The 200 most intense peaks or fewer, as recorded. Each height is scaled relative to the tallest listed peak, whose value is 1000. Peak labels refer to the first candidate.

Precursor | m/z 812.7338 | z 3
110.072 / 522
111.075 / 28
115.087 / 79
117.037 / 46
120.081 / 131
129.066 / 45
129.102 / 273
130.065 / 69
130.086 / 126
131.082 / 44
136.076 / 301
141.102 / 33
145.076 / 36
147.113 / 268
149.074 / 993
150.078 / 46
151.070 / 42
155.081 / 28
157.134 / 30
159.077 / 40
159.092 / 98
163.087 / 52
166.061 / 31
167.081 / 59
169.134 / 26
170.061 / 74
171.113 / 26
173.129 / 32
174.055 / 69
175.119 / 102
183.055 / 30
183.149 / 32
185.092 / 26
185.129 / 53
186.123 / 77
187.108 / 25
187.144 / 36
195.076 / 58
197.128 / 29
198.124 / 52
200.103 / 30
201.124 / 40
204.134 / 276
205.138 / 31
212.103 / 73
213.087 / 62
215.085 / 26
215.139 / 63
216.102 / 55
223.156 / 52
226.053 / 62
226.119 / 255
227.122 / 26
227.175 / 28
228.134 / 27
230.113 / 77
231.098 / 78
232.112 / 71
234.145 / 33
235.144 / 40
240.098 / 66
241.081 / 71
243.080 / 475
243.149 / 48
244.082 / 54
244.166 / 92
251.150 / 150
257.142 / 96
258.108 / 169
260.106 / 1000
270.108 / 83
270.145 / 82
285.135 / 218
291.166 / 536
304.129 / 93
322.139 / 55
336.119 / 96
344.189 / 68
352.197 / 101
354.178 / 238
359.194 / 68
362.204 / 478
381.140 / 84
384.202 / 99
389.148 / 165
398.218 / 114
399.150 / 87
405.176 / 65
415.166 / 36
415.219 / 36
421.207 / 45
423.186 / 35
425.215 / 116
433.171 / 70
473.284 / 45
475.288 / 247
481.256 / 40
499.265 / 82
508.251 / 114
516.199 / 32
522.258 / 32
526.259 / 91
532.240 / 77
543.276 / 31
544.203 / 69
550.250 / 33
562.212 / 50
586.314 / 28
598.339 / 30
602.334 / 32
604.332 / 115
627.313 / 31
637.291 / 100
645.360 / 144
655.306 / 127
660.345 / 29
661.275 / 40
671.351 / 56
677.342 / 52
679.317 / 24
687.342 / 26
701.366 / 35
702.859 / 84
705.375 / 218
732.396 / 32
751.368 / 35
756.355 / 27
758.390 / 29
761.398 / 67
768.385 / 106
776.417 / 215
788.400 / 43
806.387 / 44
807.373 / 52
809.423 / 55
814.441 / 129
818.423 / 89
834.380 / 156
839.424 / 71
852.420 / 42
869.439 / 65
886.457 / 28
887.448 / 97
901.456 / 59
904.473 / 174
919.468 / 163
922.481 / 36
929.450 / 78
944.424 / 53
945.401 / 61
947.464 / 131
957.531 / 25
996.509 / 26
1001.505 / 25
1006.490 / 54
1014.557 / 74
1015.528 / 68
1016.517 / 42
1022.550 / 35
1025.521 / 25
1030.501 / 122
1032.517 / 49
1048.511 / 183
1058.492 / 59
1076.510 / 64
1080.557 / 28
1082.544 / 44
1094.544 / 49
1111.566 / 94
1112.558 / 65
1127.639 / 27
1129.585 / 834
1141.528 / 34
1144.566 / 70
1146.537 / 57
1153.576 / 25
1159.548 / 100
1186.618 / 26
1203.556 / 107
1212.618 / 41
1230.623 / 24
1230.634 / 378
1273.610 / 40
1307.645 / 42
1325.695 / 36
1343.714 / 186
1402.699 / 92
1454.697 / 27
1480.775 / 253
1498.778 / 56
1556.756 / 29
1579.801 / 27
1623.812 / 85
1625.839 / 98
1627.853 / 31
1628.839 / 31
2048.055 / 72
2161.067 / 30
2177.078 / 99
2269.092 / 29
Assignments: 260.106 b2, 1129.585 y11, 291.166 y3, 110.072 Imm-H, 362.204 y4, 243.080 b2-NH3, 1230.634 y12, 136.076 Imm-Y, 204.134 y2, 129.102 y1-H2O, 147.113 y1, 226.119 int PQ, 1480.775 y14, 475.288 y5, 354.178 int PQQ, 705.375 y7, 285.135 int FH, 776.417 y8, 1343.714 y13, 904.473 y9, 258.108 int QE, 389.148 b3, 251.150 int HL, 120.081 Imm-F, 655.306 int PQQATE, 130.086 y1-NH3, 425.215 int PQQA, 604.332 y6, 398.218 int FHL, 508.251 y10-NH3++, 352.197 int HLT, 384.202 int VFH, 2177.078 y20, 887.448 y9-NH3, 257.142 int FH-CO, 1111.566 y11-H2O, 304.129 int GTY-H2O, 526.259 int PQQAT, 499.265 int FHLT, 231.098 int TE, 230.113 int QE-CO, 186.123 y2-H2O, 2048.055 y19, 232.112 a2, 1144.566 y21-NH3++, 344.189 y4-H2O, 1015.528 y19-H2O++, 240.098 int QE-H2O, 215.139 int LT, 213.087 int TE-H2O, 322.139 int GTY, 244.082 b2-NH3 M+1, 185.129 int IA, 223.156 int HL-CO, 198.124 int PQ-CO, 421.207 int GTYV, 131.082 int GT-CO, 1212.618 y12-H2O, 159.077 int GT, 1325.695 y13-H2O, 187.144 int LT-CO, 415.219 int ATEI, 205.138 y2 M+1, 1627.853 y15, 200.103 int QA, 157.134 int IA-CO, 197.128 int LT-H2O, 886.457 y9-H2O, 111.075 Imm-H M+1, 586.314 y6-H2O, 227.122 int PQ M+1, 187.108 y2-NH3
Top hit: MQEGTYVFHLTPQQATEIASGK
Match confidence: firm, 99%
Precursor mass error: +0.2 ppm
Intensity explained: 58%
Bond coverage: 16 of 21
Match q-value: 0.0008
Precursor neutral mass: 2435.180 Da
Stretches of unproven order: M1-Q2, G4-V7, P12-Q13

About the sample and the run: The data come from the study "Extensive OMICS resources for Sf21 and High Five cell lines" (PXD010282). Species listed for the study: Spodoptera frugiperda and Trichoplusia ni. Recorded for this sample: strain: Sf21; material: cells; extract: tryptic peptides, high pH reversed-phase prefractionated; method: MaxQuant Andromeda peak list, HCD FTMS. enzyme=trypsin. Fragments with a clear isotope pattern were recalculated as singly charged ions.